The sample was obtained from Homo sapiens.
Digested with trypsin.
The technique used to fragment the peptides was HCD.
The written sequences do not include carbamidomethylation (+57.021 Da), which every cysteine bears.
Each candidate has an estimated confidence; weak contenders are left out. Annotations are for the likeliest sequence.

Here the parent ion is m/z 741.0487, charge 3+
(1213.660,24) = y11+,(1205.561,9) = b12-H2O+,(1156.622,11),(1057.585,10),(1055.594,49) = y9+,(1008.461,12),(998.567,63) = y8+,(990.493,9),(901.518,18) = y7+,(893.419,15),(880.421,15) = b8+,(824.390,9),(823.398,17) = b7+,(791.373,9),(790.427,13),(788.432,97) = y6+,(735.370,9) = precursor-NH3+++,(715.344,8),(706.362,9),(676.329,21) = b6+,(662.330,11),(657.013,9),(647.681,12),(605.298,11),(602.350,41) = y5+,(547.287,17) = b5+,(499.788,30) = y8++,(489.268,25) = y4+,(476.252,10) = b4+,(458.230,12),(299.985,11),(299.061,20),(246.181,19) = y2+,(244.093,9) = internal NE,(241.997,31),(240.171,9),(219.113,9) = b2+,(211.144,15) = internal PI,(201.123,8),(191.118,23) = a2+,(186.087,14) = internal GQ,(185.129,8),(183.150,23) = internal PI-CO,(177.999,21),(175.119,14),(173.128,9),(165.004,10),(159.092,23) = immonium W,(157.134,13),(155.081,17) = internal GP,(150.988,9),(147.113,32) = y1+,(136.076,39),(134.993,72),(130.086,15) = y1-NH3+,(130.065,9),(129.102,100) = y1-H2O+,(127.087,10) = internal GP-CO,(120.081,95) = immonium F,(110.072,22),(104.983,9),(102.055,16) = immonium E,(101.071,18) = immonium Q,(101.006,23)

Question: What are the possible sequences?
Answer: {"AFKEAEFGQGTGPIWLNEVK": "99%"}

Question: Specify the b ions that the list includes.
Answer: b2, b4, b5, b6, b7 and b8.

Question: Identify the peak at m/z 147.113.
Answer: That peak, m/z 147.113, is y1+: the last residue (K), charge 1+.